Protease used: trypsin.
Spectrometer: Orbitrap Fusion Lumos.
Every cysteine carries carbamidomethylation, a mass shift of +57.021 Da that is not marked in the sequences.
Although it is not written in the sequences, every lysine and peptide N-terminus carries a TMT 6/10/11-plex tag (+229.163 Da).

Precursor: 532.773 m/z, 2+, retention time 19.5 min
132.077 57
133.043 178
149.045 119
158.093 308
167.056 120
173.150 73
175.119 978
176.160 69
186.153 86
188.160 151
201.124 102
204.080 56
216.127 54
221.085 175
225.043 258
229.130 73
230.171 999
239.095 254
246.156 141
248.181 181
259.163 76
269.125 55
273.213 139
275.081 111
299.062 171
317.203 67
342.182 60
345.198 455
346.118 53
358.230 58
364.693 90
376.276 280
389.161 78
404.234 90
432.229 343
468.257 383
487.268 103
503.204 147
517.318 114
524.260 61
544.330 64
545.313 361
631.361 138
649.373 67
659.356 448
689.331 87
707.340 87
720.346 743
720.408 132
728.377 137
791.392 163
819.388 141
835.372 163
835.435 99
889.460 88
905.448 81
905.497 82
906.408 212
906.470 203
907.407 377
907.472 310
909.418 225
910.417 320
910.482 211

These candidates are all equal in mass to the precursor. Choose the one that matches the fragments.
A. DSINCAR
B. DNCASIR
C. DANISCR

Option A.

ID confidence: confident
Peak labels: imm(C(cam)) 133.043; y1-NH3 158.093; y1 175.119; y2-NH3 229.130; intact tag 230.171; y2 246.156; a1 317.203; b1 345.198; int(NCA) 346.118; y3-NH3 389.161; a2 404.234; b2 432.229; y4-NH3 503.204; a3 517.318; precursor-NH3++ 524.260; b3 545.313; a4 631.361; b4 659.356; y6 720.346; a5 791.392; b5 819.388